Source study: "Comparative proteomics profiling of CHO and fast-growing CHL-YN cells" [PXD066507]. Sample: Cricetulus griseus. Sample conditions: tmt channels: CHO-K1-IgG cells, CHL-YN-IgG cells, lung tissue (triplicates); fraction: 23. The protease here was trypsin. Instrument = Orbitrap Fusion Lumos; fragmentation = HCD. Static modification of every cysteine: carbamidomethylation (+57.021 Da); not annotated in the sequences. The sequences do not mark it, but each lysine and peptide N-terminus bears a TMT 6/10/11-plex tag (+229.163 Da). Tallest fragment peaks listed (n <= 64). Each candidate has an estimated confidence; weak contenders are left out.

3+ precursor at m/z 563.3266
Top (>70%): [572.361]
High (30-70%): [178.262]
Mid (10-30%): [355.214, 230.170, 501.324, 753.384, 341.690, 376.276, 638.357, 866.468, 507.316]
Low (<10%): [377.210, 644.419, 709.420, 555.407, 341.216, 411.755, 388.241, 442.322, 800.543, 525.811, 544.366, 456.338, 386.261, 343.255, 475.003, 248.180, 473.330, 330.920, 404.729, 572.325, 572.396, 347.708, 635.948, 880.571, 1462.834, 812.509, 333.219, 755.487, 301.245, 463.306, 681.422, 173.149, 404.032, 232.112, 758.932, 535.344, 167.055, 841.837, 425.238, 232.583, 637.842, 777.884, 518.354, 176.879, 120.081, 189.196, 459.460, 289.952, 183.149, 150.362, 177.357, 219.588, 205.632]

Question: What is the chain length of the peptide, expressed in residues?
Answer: Residues: 11.

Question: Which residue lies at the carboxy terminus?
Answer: Lysine (K)

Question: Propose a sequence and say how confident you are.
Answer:
* ASLAHLLDMMK - 99%

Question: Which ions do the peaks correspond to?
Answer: b4+ at 572.361, b5++ at 355.214, intact tag at 230.170, b3+ at 501.324, y4+ at 753.384, y1+ at 376.276, y3+ at 638.357, y5+ at 866.468, y2+ at 507.316, b5+ at 709.420, b6++ at 411.755, b2+ at 388.241, b8++ at 525.811, a4+ at 544.366, a3+ at 473.330, a5+ at 681.422

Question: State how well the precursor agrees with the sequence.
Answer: Against the calculated m/z of 563.3262, the error is +0.8 ppm.

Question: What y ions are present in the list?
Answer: y1, y2, y3, y4 and y5.

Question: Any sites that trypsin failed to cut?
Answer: Missed sites: 0.